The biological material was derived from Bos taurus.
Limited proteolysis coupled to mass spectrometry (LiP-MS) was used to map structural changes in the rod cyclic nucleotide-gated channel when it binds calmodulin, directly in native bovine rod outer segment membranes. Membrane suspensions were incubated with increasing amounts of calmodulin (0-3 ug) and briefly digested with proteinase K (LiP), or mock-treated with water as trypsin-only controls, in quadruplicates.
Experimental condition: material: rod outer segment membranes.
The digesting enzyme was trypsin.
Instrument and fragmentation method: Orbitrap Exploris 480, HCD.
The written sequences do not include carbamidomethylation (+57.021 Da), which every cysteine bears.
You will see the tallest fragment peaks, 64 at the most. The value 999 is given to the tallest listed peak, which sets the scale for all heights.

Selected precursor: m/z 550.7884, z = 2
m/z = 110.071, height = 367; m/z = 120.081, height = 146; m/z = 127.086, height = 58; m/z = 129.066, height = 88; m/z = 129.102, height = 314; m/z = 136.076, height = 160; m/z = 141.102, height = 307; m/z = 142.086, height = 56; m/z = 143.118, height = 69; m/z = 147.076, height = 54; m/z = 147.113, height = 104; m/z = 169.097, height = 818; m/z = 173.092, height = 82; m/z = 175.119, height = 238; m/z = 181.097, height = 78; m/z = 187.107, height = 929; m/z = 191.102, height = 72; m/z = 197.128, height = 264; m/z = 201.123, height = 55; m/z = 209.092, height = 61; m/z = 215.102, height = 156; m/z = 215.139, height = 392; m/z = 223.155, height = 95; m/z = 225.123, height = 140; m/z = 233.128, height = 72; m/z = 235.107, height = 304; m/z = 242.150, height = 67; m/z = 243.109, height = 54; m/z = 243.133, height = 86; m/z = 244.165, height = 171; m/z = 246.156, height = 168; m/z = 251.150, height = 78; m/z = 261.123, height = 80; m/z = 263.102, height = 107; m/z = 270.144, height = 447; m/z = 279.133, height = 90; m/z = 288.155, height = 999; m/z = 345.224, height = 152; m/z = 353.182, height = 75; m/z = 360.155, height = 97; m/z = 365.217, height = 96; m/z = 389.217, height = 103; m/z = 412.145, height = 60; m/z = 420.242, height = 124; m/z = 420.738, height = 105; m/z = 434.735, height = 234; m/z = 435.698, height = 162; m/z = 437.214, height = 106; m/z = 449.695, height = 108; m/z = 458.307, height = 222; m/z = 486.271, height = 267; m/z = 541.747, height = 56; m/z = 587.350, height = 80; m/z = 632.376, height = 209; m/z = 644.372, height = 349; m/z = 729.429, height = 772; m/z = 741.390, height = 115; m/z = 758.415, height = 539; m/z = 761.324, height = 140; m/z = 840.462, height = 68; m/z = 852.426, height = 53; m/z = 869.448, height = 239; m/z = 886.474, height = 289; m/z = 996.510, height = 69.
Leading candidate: DVQNGELVAR
Estimated probability: 99%
Modified residues: none; Molecular formula: C45H77N15O17; Theoretical neutral mass: 1099.5622 Da; Precursor error: +0.1 ppm; Bonds covered: 8 of 9; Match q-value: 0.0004; Protein's organism: Bos taurus; Order not fixed by the main ion series: D1-V2
Labelled peaks:
m/z 175.119: y(1)
m/z 187.107: a(2)
m/z 215.102: b(2)
m/z 246.156: y(2)
m/z 345.224: y(3)
m/z 434.735: y(8)-H2O++
m/z 458.307: y(4)
m/z 587.350: y(5)
m/z 644.372: y(6)
m/z 741.390: y(7)-NH3
m/z 758.415: y(7)
m/z 869.448: y(8)-NH3
m/z 886.474: y(8)